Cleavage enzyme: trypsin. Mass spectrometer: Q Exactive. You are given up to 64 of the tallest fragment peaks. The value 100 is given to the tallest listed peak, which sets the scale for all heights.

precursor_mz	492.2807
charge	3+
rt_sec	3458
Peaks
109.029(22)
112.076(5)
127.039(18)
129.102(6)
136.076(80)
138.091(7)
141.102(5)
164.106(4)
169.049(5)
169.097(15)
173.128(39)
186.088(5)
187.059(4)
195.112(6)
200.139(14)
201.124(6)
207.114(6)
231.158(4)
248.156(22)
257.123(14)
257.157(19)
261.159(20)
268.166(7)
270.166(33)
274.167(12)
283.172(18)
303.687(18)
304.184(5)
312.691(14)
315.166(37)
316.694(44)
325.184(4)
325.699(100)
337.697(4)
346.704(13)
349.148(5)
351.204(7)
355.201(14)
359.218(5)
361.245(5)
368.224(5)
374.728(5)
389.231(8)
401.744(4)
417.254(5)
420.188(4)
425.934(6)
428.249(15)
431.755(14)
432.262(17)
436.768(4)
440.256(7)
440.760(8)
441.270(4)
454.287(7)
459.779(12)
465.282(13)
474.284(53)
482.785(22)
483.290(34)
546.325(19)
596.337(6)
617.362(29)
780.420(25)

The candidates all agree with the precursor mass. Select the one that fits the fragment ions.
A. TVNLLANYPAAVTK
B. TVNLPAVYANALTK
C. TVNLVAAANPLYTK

Which one? B, TVNLPAVYANALTK.

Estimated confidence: confident
Labelled peaks: 136.076 imm(Y), 173.128 a2, 315.166 b3, 617.362 y6, 780.420 y7, 248.156 y2, 546.325 y5, 428.249 b4, 257.123 internal ANA, 440.760 y8²⁺ M+1, 440.256 y8²⁺, 268.166 internal PAV, 201.124 b2, 129.102 y1-H2O, 596.337 b6, 349.148 internal YAN, 361.245 y3, 325.184 internal NLP, 420.188 internal YANA